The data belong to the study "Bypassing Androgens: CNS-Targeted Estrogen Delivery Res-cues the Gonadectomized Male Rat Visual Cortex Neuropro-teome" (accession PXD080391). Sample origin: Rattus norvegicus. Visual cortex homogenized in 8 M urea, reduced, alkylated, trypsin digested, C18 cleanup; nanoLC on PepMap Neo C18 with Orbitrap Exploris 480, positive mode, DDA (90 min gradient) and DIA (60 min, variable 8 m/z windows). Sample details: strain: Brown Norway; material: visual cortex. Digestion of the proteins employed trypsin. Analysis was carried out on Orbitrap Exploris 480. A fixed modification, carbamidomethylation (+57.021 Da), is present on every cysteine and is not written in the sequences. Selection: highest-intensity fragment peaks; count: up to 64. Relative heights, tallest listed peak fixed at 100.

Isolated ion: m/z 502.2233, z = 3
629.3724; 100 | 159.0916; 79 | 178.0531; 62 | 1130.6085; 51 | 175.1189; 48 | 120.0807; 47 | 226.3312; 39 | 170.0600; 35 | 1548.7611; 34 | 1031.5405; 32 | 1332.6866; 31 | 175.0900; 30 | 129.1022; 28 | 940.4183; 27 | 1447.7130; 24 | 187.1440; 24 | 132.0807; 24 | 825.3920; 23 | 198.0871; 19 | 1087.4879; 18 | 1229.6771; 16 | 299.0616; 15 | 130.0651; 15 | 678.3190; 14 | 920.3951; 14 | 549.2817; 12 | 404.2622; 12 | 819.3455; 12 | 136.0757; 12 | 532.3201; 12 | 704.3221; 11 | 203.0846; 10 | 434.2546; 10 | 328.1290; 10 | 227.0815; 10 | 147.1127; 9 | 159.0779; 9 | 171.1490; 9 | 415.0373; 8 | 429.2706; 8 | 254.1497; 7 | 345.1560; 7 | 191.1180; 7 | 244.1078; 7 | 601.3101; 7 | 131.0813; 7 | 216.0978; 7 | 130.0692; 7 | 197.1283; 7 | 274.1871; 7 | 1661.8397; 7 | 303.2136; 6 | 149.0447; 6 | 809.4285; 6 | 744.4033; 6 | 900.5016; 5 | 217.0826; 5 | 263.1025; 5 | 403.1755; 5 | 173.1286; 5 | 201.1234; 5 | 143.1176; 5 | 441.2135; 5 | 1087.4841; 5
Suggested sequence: MAGSAFDFEN[Deamidated]MKR
Conf.: 99%
Also possible: none found
Modified residues: deamidation on N10 | Elemental formula: C64H97N17O21S2 | Theoretical neutral mass: 1503.6486 Da | Bonds covered: 9 of 12 | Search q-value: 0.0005 | From protein: Rab GDP dissociation inhibitor alpha (Gdi1, P50398) | Organism: Rattus norvegicus | Measured neutral mass: 1503.648 Da
Fragment matches:
175.1189 y1
303.2136 y2
434.2546 y3
549.2817 y4
678.3190 y5
825.3920 y6
940.4183 y7
1087.4879 y8
203.0846 b2
175.0900 a2
198.0871 internal-AGS-H2O
216.0978 internal-AGS
120.0807 immonium F